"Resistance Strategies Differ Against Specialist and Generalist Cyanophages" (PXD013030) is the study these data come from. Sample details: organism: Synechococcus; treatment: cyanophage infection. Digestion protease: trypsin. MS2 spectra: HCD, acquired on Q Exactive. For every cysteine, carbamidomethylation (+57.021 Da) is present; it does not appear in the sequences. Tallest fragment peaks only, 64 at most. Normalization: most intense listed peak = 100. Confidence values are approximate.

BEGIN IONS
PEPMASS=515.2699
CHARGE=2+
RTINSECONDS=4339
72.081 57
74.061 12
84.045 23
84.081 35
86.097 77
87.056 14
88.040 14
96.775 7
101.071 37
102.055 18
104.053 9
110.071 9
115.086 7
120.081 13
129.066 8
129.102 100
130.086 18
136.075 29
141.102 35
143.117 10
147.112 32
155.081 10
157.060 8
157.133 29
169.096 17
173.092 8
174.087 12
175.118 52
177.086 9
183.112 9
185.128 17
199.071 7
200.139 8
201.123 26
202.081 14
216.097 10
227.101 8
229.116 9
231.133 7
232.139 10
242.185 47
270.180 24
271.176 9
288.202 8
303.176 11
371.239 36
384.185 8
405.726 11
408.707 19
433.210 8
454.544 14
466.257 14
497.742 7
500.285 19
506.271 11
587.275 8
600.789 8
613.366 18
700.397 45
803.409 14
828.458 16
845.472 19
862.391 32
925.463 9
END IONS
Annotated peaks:
- y1, 175.118
- y3, 371.239
- y4, 500.285
- y5, 613.366
- y6, 700.397
- y7, 828.458
- b2, 202.081
- y7-H2O++, 405.726
- a1, 87.056
- a2, 174.087
- V immonium, 72.081
- E-H2O immonium, 84.045
- L/I immonium, 86.097
- Q immonium, 101.071
- E immonium, 102.055
Putative IDs:
1) NSQSLEPVR | 0.99
Modified residues: none | Chemical formula: C42H72N14O16 | Bond coverage: 6 of 8 | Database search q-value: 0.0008 | Measured neutral mass: 1028.525 Da | Stretches of unproven order: N1-S2, P7-V8